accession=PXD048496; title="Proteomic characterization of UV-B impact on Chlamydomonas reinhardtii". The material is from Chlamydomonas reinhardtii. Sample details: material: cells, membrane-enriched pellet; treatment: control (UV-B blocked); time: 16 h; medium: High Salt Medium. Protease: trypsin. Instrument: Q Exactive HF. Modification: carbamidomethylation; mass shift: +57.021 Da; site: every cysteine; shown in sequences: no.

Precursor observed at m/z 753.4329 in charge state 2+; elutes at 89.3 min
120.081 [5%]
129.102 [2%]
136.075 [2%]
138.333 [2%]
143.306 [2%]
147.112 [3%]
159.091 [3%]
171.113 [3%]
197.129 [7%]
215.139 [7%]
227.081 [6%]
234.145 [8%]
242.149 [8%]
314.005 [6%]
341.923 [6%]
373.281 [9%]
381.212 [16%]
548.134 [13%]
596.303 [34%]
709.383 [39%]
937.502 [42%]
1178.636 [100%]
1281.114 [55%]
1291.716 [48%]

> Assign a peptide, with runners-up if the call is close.
LTIGALDLISQYAK (99%)

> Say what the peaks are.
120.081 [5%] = unassigned
129.102 [2%] = y1-H2O
136.075 [2%] = Imm-Y
138.333 [2%] = unassigned
143.306 [2%] = unassigned
147.112 [3%] = y1
159.091 [3%] = unassigned
171.113 [3%] = int. IG
197.129 [7%] = b2-H2O
215.139 [7%] = b2
227.081 [6%] = unassigned
234.145 [8%] = unassigned
242.149 [8%] = int. IGA
314.005 [6%] = unassigned
341.923 [6%] = unassigned
373.281 [9%] = unassigned
381.212 [16%] = y3
548.134 [13%] = unassigned
596.303 [34%] = y5
709.383 [39%] = y6
937.502 [42%] = y8
1178.636 [100%] = y11
1281.114 [55%] = unassigned
1291.716 [48%] = y12